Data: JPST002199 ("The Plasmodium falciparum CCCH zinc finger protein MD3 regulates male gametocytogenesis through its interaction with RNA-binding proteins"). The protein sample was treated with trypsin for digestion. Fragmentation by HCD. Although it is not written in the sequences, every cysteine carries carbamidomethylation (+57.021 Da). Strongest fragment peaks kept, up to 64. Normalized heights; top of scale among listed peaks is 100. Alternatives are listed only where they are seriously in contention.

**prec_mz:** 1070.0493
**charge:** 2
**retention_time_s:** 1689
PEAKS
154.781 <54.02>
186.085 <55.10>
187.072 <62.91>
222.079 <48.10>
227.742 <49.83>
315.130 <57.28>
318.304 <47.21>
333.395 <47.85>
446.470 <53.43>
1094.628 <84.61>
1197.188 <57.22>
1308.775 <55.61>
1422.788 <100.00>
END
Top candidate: GEQTSDVNTLYNQSTILKK
Posterior probability: 90%
Modified residues: none
Chemical formula: C91H151N25O34
Monoisotopic mass: 2138.0855 Da
Explained intensity: 47%
Peak labels: b2 at 187.072; b3 at 315.130; y9 at 1094.628; y11 at 1308.775; y12 at 1422.788